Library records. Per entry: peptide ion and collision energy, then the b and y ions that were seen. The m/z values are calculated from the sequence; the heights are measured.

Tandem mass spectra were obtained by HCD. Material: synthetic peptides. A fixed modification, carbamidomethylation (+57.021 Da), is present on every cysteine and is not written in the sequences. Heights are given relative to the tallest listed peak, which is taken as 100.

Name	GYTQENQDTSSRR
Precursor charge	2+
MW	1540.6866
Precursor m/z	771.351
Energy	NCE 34
175.12 [100] (y(1))
221.09 [50] (b(2))
322.14 [32] (b(3))
425.21 [9] (y(7) 2+)
482.23 [66] (y(8) 2+)
505.28 [6] (y(4))
546.76 [12] (y(9) 2+)
579.24 [12] (b(5))
606.33 [100] (y(5))
610.78 [22] (y(10) 2+)
661.31 [45] (y(11) 2+)
721.36 [11] (y(6))
821.34 [4] (b(7))
849.42 [4] (y(7))
936.37 [22] (b(8))
963.46 [11] (y(8))
1367.58 [26] (b(12))

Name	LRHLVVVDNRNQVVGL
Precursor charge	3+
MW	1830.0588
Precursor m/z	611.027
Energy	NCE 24
132.10 [22] (y(1))
189.12 [43] (y(2))
260.67 [2] (b(4) 2+)
288.19 [15] (y(3))
310.21 [8] (b(5) 2+)
359.74 [10] (b(6) 2+)
387.26 [1] (y(4))
407.25 [1] (b(3))
409.27 [6] (b(7) 2+)
466.79 [3] (b(8) 2+)
520.34 [3] (b(4))
557.30 [1] (y(10) 2+)
619.40 [7] (b(5))
658.88 [3] (b(11) 2+)
718.47 [6] (b(6))
722.91 [52] (b(12) 2+)
772.44 [100] (b(13) 2+)
821.98 [79] (b(14) 2+)
850.49 [27] (b(15) 2+)
899.51 [2] (y(8))
932.57 [3] (b(8))
1014.53 [5] (y(9))
1113.60 [3] (y(10))
1212.67 [2] (y(11))

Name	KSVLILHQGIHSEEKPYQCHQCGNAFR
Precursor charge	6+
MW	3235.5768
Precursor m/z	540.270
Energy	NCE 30
175.12 [46] (y(1))
315.20 [8] (b(3))
322.19 [38] (y(2))
362.66 [8] (y(6) 2+)
393.22 [46] (y(3))
426.69 [8] (y(7) 2+)
428.29 [31] (b(4))
488.80 [15] (b(9) 2+)
495.22 [15] (y(8) 2+)
507.27 [38] (y(4))
513.22 [15] (y(12) 3+)
564.29 [92] (y(5))
575.24 [15] (y(9) 2+)
639.27 [15] (y(10) 2+)
654.45 [15] (b(6))
670.96 [46] (y(16) 3+)
716.64 [15] (y(17) 3+)
720.80 [23] (y(11) 2+)
724.32 [85] (y(6))
769.32 [100] (y(12) 2+)
773.34 [15] (y(19) 3+)
816.03 [8] (y(20) 3+)
833.37 [8] (y(13) 2+)
852.38 [31] (y(7))
861.72 [15] (y(21) 3+)
899.41 [15] (y(22) 3+)

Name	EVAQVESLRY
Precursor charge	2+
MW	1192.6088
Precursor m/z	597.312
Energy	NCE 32
182.08 [1] (y(1))
229.12 [24] (b(2))
300.16 [4] (b(3))
338.18 [9] (y(2))
428.21 [6] (b(4))
451.27 [6] (y(3))
527.28 [2] (b(5))
538.30 [36] (y(4))
667.34 [86] (y(5))
766.41 [100] (y(6))
894.47 [36] (y(7))
965.51 [83] (y(8))

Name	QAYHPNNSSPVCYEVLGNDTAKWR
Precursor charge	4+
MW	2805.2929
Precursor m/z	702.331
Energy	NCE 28
175.12 [18] (y(1))
331.19 [5] (y(5) 2+)
361.20 [14] (y(2))
445.73 [4] (y(7) 2+)
456.70 [9] (b(8) 2+)
474.24 [24] (y(8) 2+)
489.29 [6] (y(3))
500.23 [19] (b(4))
530.78 [35] (y(9) 2+)
537.92 [6] (y(13) 3+)
560.33 [8] (y(4))
580.31 [31] (y(10) 2+)
598.28 [9] (b(11) 2+)
603.30 [72] (y(15) 3+)
632.31 [6] (y(16) 3+)
644.84 [35] (y(11) 2+)
661.38 [14] (y(5))
678.29 [9] (b(12) 2+)
726.37 [49] (y(12) 2+)
737.35 [5] (y(19) 3+)
769.70 [12] (y(20) 3+)
776.40 [12] (y(6))
806.38 [100] (y(13) 2+)
855.92 [24] (y(14) 2+)
890.45 [22] (y(7))
893.42 [10] (y(23) 3+)
904.44 [92] (y(15) 2+)
912.40 [8] (b(8))
930.42 [13] (b(16) 2+)
947.47 [97] (y(8))
947.96 [21] (y(16) 2+)
999.43 [23] (b(9))
1048.50 [6] (y(18) 2+)
1060.55 [46] (y(9))
1105.52 [5] (y(19) 2+)
1154.04 [6] (y(20) 2+)
1159.62 [18] (y(10))
1195.55 [9] (b(11))
1288.66 [6] (y(11))
1451.73 [6] (y(12))

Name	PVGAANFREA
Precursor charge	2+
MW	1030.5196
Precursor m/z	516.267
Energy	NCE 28
197.13 [60] (b(2))
254.15 [15] (b(3))
325.19 [13] (b(4))
375.20 [3] (y(3))
396.22 [4] (b(5))
407.22 [2] (b(8) 2+)
467.74 [5] (y(9) 2+)
471.74 [3] (b(9) 2+)
522.27 [5] (y(4))
636.31 [8] (y(5))
707.35 [15] (y(6))
778.38 [6] (y(7))
835.41 [100] (y(8))
934.47 [18] (y(9))

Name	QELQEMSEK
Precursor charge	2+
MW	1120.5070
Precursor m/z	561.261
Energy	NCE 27
147.11 [28] (y(1))
258.11 [41] (b(2))
276.16 [13] (y(2))
363.19 [52] (y(3))
371.19 [30] (b(3))
376.17 [8] (y(6) 2+)
432.71 [29] (y(7) 2+)
494.23 [54] (y(4))
499.25 [2] (b(4))
623.27 [100] (y(5))
628.29 [2] (b(5))
751.33 [72] (y(6))
864.41 [75] (y(7))
993.46 [14] (y(8))

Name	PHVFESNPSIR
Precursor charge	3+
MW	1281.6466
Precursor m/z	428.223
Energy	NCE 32
175.12 [30] (y(1))
235.12 [82] (b(2))
236.65 [45] (y(4) 2+)
288.20 [12] (y(2))
305.65 [3] (b(5) 2+)
334.19 [24] (b(3))
375.24 [44] (y(3))
472.29 [100] (y(4))
475.24 [21] (y(8) 2+)
481.26 [14] (b(4))
586.33 [6] (y(5))
593.30 [4] (y(10) 2+)
610.30 [11] (b(5))
673.36 [3] (y(6))
697.33 [4] (b(6))
811.37 [2] (b(7))

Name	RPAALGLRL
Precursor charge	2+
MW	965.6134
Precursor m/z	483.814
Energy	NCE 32
396.24 [6] (b(4))
405.76 [24] (y(8) 2+)
418.27 [53] (b(8) 2+)
458.31 [6] (y(4))
509.32 [18] (b(5))
566.34 [35] (b(6))
642.43 [12] (y(6))
679.42 [35] (b(7))
713.47 [18] (y(7))
810.52 [100] (y(8))

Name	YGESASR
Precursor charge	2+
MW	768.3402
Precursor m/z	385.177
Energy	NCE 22
175.12 [4] (y(1))
221.09 [37] (b(2))
262.15 [6] (y(2))
333.19 [11] (y(3))
350.13 [12] (b(3))
420.22 [48] (y(4))
437.17 [1] (b(4))
549.26 [48] (y(5))
606.28 [100] (y(6))

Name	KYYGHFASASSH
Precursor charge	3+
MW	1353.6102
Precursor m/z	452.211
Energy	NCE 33
156.08 [100] (y(1))
243.11 [38] (y(2))
325.16 [20] (b(5) 2+)
330.14 [22] (y(3))
398.69 [4] (b(6) 2+)
401.18 [10] (y(4))
422.19 [27] (y(8) 2+)
434.21 [6] (b(7) 2+)
450.70 [14] (y(9) 2+)
488.21 [40] (y(5))
513.25 [7] (b(9) 2+)
532.23 [15] (y(10) 2+)
559.25 [41] (y(6))
613.76 [17] (y(11) 2+)
649.31 [37] (b(5))
706.32 [29] (y(7))
843.37 [2] (y(8))
900.40 [3] (y(9))

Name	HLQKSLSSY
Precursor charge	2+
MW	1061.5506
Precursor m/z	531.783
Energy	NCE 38
182.08 [88] (y(1))
251.15 [100] (b(2))
269.11 [57] (y(2))
297.67 [11] (b(5) 2+)
354.21 [7] (b(6) 2+)
356.15 [7] (y(3))
379.21 [27] (b(3))
397.73 [6] (b(7) 2+)
441.25 [5] (b(8) 2+)
507.30 [10] (b(4))
594.34 [9] (b(5))
684.36 [7] (y(6))
707.42 [4] (b(6))
812.41 [5] (y(7))
881.48 [2] (b(8))
925.50 [4] (y(8))

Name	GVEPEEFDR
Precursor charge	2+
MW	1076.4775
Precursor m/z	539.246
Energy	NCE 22
157.10 [48] (b(2))
175.12 [3] (y(1))
286.14 [25] (b(3))
290.15 [6] (y(2))
348.15 [2] (y(5) 2+)
396.68 [83] (y(6) 2+)
437.21 [11] (y(3))
461.20 [22] (y(7) 2+)
566.26 [6] (y(4))
695.30 [4] (y(5))
792.35 [100] (y(6))
903.37 [4] (b(8))
921.39 [16] (y(7))

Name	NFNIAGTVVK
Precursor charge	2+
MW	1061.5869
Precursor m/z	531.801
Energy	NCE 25
147.11 [11] (y(1))
246.18 [5] (y(2))
262.12 [62] (b(2))
345.25 [2] (y(3))
376.16 [25] (b(3))
446.30 [2] (y(4))
474.78 [9] (y(9) 2+)
489.25 [11] (b(4))
503.32 [26] (y(5))
560.28 [4] (b(5))
574.36 [72] (y(6))
687.44 [35] (y(7))
801.48 [100] (y(8))
916.49 [6] (b(9))
948.55 [2] (y(9))